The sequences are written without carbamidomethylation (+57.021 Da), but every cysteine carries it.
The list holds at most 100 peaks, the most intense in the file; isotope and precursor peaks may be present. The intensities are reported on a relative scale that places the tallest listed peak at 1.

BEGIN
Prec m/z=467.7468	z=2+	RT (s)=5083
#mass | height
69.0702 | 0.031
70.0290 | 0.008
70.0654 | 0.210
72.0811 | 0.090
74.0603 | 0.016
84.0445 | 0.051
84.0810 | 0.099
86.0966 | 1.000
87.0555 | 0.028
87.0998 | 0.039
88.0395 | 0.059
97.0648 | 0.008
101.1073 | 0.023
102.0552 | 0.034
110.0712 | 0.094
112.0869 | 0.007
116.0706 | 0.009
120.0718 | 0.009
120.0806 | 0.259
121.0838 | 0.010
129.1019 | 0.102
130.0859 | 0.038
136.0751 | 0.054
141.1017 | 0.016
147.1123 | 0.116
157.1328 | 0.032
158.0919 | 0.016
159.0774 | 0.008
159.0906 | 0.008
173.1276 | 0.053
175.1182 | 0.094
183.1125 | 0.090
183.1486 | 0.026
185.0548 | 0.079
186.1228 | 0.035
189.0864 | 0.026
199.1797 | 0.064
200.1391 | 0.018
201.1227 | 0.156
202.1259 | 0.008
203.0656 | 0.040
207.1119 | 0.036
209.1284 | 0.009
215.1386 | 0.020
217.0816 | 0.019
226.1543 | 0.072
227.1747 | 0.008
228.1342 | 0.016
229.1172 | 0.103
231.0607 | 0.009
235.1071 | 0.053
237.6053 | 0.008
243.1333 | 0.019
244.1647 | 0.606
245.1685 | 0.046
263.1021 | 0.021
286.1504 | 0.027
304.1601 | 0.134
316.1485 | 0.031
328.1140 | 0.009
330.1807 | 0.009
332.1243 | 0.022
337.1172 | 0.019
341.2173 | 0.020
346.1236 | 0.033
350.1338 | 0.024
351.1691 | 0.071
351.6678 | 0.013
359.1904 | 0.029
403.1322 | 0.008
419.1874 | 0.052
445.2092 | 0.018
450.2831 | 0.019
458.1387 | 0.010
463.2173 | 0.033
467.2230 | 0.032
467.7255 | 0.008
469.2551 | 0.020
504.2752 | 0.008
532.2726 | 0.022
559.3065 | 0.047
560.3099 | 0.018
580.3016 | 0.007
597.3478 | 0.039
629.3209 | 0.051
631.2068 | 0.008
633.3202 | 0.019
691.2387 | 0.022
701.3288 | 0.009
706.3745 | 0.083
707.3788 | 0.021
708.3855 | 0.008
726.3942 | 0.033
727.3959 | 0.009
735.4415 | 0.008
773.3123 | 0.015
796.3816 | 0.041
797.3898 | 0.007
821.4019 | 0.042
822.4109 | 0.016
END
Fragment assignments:
70.07 imm(P)
84.08 imm(K-NH3)
86.10 imm(L/I)
87.10 imm(L/I) iso1
88.04 imm(D)
101.11 imm(K)
120.08 imm(F)
121.08 imm(F) iso1
129.10 y(1)-H2O
130.09 y(1)-NH3
147.11 y(1)
201.12 a(2)
202.13 a(2) iso1
207.11 internal FS-CO
226.15 y(2)-H2O
229.12 b(2)
235.11 internal FS
244.16 y(2)
245.17 y(2) iso1
263.10 internal DF
316.15 internal SID
332.12 internal DFS-H2O
350.13 internal DFS
359.19 y(3)
445.21 b(4)-H2O
463.22 b(4)
559.31 y(5)
560.31 y(5) iso1
706.37 y(6)
707.38 y(6) iso1
708.39 y(6) iso2
821.40 y(7)
822.41 y(7) iso1
Potential peptides:
1. LDFSIDPK (prob. 99%)
PTMs: none | Elemental formula: C43H67N9O14 | Theoretical neutral mass: 933.4807 Da | Precursor mass error: -1.8 ppm | Bonds covered: 7 of 7 | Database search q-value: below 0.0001 | Protein: B3GALTL (MEDL_43662, A0A8S3TAM0) | Position in protein: 204-211 | Organism: Mytilus edulis | Observed mass: 933.479 Da

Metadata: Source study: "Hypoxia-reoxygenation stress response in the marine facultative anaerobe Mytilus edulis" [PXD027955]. The sample derives from Mytilus edulis. The peptides result from digestion with trypsin. Recorded on Q Exactive.